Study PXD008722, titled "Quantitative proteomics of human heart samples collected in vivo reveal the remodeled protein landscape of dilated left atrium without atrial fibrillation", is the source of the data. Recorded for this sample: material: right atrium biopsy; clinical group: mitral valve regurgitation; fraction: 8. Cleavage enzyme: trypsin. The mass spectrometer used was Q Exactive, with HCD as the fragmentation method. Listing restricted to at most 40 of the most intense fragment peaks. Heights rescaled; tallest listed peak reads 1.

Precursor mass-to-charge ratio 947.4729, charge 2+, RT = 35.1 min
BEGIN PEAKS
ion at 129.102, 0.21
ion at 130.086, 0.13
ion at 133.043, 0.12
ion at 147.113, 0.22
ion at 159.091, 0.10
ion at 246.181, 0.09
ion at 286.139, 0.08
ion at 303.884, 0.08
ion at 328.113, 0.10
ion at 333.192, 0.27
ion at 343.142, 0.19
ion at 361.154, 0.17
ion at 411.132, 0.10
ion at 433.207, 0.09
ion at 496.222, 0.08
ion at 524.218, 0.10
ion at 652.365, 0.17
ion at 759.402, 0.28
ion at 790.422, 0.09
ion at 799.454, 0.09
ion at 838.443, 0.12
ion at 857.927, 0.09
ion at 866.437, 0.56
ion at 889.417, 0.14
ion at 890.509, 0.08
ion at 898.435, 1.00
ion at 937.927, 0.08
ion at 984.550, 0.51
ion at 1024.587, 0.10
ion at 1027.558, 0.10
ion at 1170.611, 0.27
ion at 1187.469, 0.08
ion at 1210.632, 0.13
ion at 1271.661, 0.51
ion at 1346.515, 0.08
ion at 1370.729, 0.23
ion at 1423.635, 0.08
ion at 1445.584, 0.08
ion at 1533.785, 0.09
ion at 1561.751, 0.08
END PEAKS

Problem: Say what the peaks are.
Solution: 147.113 = y1 +K; 333.192 = y2 +W; 759.402 = y6; 984.550 = y8 +PK; 1170.611 = y10 +GE; 1271.661 = y11 +T; 1370.729 = y12 +V; 1533.785 = y13 +Y; 361.154 = b3 +LSC[+57.0215]; 524.218 = b4 +Y; 1561.751 = b14; 129.102 = y1-H2O; 130.086 = y1-NH3; 343.142 = b3-H2O; 496.222 = a4; 411.132 = int(SC[+57.0215]Y); 652.365 = int(PKPETV); 133.043 = imm C(cam); 159.091 = imm W

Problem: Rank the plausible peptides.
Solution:
- LSC[+57.0215]YVTGEPKPETVWK	confident

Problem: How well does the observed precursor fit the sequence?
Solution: Using the theoretical m/z of 947.4744, one obtains an error of -1.6 ppm.

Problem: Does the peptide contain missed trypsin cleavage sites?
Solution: It has none.

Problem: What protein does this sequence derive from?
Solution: Obscurin (OBSCN, Q5VST9), residues 257 to 272.